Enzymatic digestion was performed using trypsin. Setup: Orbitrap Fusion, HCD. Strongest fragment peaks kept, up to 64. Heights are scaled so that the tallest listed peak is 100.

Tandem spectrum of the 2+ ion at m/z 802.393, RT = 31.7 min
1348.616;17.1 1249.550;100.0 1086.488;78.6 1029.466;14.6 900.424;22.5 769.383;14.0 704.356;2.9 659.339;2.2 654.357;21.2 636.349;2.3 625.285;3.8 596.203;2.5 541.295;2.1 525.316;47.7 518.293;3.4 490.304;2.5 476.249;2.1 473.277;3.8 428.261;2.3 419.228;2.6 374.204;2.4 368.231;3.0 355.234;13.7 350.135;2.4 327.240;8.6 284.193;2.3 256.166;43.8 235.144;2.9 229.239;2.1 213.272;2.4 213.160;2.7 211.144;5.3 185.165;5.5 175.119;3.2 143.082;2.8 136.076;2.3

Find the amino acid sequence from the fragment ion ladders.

The precursor at m/z 802.393 with charge 2+ has a neutral mass of 1602.771 Da.

y ladder as read from the C-terminus, with water plus a proton (19.018) as the base:
y1 175.119: +156.101 = R
y 428.261: +253.142 = a gap consistent with P + R
y 525.316: +97.055 = P
y 654.357: +129.041 = E
y 769.383: +115.026 = D
y 900.424: +131.041 = M
y 1029.466: +129.042 = perhaps E
y 1086.488: +57.022 = G
y 1249.550: +163.062 = Y
y 1348.616: +99.066 = V
Step from the last y ion to MH+: 255.16 = a gap consistent with R + V

For the b series, read from the N-terminus and start from a proton (1.007):
b2 143.082: +142.075 = perhaps A + A
b3 256.166: +113.084 = L/I
b4 355.234: +99.068 = V
b5 518.293: +163.059 = Y
b 704.356: +186.063 = a gap consistent with W, or A + D, or E + G

Reading, N- to C-terminus: <142.075>LVYG<129.042>MDEP<253.142>R (unresolved stretches are given as masses). L is written for L/I.

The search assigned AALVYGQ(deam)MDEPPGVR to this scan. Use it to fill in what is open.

AA accounts for the 142.075 gap (calc. 142.074).
Q(deam) accounts for the 129.042 gap (calc. 129.043).
PGV accounts for the 253.142 gap (calc. 253.143).
Calculated mass 1602.771 Da; observed 1602.771 Da.

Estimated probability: 99%
Annotated peaks:
* 175.119 = y1+
* 428.261 = y4+
* 525.316 = y5+
* 654.357 = y6+
* 769.383 = y7+
* 900.424 = y8+
* 1029.466 = y9+
* 1086.488 = y10+
* 1249.550 = y11+
* 625.285 = y11++
* 1348.616 = y12+
* 143.082 = b2+
* 256.166 = b3+
* 355.234 = b4+
* 518.293 = b5+
* 704.356 = b7+
* 636.349 = y6-H2O+
* 327.240 = a4+
* 490.304 = a5+
* 185.165 = internal LV-CO
* 213.160 = internal LV
* 350.135 = internal YGQ(deam)
* 136.076 = imm(Y)